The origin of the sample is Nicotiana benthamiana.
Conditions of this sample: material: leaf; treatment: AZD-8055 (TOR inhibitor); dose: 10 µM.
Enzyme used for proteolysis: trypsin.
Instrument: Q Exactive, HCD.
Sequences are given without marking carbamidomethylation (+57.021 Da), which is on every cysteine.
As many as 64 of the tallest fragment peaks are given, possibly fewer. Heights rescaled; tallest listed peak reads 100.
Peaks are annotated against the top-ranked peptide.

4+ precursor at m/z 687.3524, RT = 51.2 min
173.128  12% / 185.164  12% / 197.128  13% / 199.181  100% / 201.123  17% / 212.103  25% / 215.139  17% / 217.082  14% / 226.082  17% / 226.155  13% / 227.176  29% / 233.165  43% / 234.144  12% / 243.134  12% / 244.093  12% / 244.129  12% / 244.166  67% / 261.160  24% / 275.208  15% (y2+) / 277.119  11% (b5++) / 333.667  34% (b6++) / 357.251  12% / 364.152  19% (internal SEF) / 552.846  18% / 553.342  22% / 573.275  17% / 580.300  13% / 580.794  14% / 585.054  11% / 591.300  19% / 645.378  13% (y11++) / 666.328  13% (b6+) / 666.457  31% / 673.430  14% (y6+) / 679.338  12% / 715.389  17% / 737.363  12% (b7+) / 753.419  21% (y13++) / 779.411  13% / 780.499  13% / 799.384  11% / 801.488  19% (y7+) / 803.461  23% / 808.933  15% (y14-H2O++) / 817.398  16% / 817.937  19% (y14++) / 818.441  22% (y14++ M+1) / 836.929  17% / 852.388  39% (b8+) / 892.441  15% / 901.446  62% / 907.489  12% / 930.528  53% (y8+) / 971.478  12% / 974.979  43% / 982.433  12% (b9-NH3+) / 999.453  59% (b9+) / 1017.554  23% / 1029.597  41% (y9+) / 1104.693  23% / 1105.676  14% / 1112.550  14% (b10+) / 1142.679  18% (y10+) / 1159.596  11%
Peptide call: SNDVHLADFLESEFLVEQVDAIKK
Match probability: 99%
Molecular formula: C123H192N30O41
Precursor neutral mass: 2745.380 Da
Order not shown by the fragments: S1-H5, S12-E13, V19-I22